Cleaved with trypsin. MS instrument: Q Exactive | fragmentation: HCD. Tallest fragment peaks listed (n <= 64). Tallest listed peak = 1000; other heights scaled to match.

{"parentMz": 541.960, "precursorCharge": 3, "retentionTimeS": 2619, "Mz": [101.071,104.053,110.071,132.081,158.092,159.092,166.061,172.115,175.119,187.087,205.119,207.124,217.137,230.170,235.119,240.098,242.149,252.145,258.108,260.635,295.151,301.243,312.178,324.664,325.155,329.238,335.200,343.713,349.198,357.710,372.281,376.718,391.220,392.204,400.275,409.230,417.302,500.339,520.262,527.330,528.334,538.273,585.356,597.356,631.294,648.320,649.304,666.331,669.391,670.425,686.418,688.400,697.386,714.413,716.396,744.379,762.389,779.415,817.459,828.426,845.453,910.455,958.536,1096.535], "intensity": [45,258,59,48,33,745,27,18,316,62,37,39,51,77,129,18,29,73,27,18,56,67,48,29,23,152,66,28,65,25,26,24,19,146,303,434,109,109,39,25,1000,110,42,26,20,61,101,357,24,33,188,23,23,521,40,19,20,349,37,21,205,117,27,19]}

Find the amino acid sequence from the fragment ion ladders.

Precursor m/z = 541.960, charge = 3+, neutral mass = 1622.858 Da.

y series, read from the C-terminus, beginning at water plus a proton (19.018):
y1 175.119: +156.101 = R
y2 312.178: +137.059 = H
y3 409.230: +97.052 = P
y4 538.273: +129.043 = E
y5 666.331: +128.058 = Q
y6 779.415: +113.084 = L/I
y7 910.455: +131.040 = M
y8 1096.535: +186.080 = W
Gap between the last y ion and the whole peptide (MH+): 527.33 = residues not identified by this step

b series, read from the N-terminus, starting from a proton (1.007):
b1 329.238: +328.231 = V with the terminal +229.16
b2 400.275: +71.037 = A
b3 528.334: +128.059 = Q
b4 714.413: +186.079 = W
b5 845.453: +131.040 = M
b6 958.536: +113.083 = L/I

Calculated mass 1622.855 Da; matched peptide [+229.1629]-VAQWMIQEPHR. Caveat: nothing in these steps tells L from I.

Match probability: 99%
Labelled peaks:
b3: 528.334
W immonium: 159.092
b4: 714.413
y3: 409.230
y5: 666.331
y6: 779.415
y1: 175.119
b2: 400.275
M immonium: 104.053
b5: 845.453
a4: 686.418
b1: 329.238
y3-NH3: 392.204
int PH: 235.119
y7: 910.455
y4: 538.273
a3: 500.339
y5-NH3: 649.304
tag ion: 230.170
a1: 301.243
y10^2: 648.320
H immonium: 110.071
y2-NH3: 295.151
y2: 312.178
Q immonium: 101.071
int PH-CO: 207.124
y4-H2O: 520.262
y3^2: 205.119
a5: 817.459
y1-NH3: 158.092
int IQ: 242.149
y5-H2O^2: 324.664
int QE: 258.108
b6: 958.536
a2: 372.281
b4-NH3: 697.386
y5-NH3^2: 325.155
b5-NH3: 828.426
y6-NH3: 762.389
y8: 1096.535
y3-H2O: 391.220
y4-H2O^2: 260.635
int QE-H2O: 240.098